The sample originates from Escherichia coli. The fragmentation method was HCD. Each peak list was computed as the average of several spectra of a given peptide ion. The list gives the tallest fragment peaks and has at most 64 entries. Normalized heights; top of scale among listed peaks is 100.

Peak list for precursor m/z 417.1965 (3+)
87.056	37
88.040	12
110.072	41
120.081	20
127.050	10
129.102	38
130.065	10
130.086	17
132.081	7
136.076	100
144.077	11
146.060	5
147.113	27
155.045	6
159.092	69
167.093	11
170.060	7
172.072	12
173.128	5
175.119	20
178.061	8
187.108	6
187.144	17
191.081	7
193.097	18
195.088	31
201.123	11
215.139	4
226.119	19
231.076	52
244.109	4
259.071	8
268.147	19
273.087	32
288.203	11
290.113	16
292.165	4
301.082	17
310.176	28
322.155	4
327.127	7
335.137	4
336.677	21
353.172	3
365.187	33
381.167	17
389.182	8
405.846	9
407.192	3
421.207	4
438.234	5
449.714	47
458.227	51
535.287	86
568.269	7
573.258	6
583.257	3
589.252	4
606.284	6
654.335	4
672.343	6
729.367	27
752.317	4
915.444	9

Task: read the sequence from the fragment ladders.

With m/z 417.1965 and charge 3+, the precursor has a neutral mass of 1248.568 Da.

y series, C-terminal end first, starting from the mass of water plus a proton (19.018):
y1 147.113: +128.095 = K
y2 310.176: +163.063 = Y
y3 438.234: +128.058 = Q
y4 535.287: +97.053 = P
y5 672.343: +137.056 = H
y6 729.367: +57.024 = G
y7 915.444: +186.077 = W
Whole peptide (MH+) minus the last y ion: 334.13 = an unassigned stretch

b ladder, starting at 1.007 for a proton, read from the N-terminus:
b2 172.072: +171.065 = a gap that could be G + N
b3 335.137: +163.065 = Y

These singly charged ions give only part of the sequence: [gap 171.065]YWGHPQYK.

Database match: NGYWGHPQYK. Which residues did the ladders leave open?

171.065 = NG (calculated 171.064)
Its calculated mass is 1248.568 Da, and the precursor gives 1248.568.

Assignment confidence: high, 99%
Interpreted peaks: {"a1": 87.056, "immonium H": 110.072, "y1-H2O": 129.102, "y1-NH3": 130.086, "immonium Y": 136.076, "a2": 144.077, "y1": 147.113, "b2-NH3": 155.045, "immonium W": 159.092, "internal-GH-CO": 167.093, "b2": 172.072, "internal-GH": 195.088, "internal-PQ": 226.119, "internal-WG": 244.109, "y4²⁺": 268.147, "y2-H2O": 292.165, "y2": 310.176, "b3": 335.137, "y5²⁺": 336.677, "y6²⁺": 365.187, "internal-WGH": 381.167, "internal-PQY": 389.182, "y3-NH3": 421.207, "y3": 438.234, "y7-NH3²⁺": 449.714, "y7²⁺": 458.227, "y4": 535.287, "y9²⁺": 568.269, "y5": 672.343, "y6": 729.367, "y7": 915.444}